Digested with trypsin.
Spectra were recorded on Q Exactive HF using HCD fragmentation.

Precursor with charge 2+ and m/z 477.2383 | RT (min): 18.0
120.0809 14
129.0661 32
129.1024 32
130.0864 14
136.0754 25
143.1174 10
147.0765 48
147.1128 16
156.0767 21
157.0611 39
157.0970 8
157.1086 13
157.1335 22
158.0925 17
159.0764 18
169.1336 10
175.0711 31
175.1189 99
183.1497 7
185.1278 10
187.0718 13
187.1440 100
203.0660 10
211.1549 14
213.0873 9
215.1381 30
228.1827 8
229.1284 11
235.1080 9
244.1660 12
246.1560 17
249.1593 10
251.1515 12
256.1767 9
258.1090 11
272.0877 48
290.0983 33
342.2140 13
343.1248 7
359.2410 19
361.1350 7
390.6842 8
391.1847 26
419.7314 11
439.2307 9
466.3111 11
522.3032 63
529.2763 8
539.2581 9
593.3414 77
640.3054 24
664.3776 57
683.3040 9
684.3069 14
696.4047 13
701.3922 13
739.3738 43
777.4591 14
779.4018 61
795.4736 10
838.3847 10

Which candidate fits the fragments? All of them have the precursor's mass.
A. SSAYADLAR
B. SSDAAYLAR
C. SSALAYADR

Result: B, SSDAAYLAR. b and y ions matched: 5 for A, 10 for B and 3 for C.

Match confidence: 99%
Matched peaks: 136.0754 = Y immonium | 147.0765 = a_2 | 157.0611 = b_2-H2O | 157.1086 = y_1-H2O | 157.1335 = internal LA-CO | 158.0925 = y_1-NH3 | 159.0764 = internal DA-CO | 175.0711 = b_2 | 175.1189 = y_1 | 185.1278 = internal LA | 187.0718 = internal DA | 203.0660 = internal SD | 229.1284 = y_2-NH3 | 235.1080 = internal AY | 246.1560 = y_2 | 258.1090 = internal DAA | 272.0877 = b_3-H2O | 290.0983 = b_3 | 342.2140 = y_3-NH3 | 343.1248 = b_4-H2O | 359.2410 = y_3 | 361.1350 = b_4 | 522.3032 = y_4 | 593.3414 = y_5 | 664.3776 = y_6 | 779.4018 = y_7